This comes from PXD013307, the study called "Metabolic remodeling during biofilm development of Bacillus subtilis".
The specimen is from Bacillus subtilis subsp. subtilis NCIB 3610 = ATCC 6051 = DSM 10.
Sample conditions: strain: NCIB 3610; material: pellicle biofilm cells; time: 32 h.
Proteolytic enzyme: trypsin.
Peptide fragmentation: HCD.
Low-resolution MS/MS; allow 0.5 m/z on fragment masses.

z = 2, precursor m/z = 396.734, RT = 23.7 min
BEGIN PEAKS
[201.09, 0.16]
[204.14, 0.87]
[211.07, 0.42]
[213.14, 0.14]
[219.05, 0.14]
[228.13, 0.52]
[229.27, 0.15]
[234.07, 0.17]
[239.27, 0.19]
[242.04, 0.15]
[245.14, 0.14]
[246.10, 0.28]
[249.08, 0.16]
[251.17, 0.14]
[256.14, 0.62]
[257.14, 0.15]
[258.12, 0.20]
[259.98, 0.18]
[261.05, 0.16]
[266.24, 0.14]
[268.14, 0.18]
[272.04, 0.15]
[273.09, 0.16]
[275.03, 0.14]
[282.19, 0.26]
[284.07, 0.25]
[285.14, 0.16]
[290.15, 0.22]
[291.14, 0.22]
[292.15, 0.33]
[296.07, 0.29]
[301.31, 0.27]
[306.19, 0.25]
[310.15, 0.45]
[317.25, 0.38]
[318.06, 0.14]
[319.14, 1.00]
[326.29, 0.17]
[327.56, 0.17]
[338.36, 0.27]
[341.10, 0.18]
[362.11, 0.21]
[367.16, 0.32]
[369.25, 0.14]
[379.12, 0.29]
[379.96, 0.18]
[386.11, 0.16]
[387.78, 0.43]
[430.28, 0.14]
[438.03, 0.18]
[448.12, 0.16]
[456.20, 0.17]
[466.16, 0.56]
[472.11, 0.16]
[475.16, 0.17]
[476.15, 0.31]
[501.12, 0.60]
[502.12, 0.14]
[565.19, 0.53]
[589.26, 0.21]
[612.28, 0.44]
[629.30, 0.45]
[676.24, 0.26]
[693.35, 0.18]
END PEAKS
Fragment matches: 228.13 y2-H2O, 246.10 y2, 275.03 b2-NH3, 292.15 b2, 317.25 y3, 387.78 parent-H2O 2+, 430.28 y4, 476.15 b4, 501.12 y5, 502.12 y5 iso1, 629.30 y6
Sequences that fit: {"YQAIAVK": "almost certain, 98%"}
Intensity explained: 22% | Cleavages seen: 5 of 6 | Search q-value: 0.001 | From protein: Resolvase homolog YokA (yokA, O32006) | Residues: 85-91 | Species: Bacillus subtilis | Order not shown by the fragments: V6-K7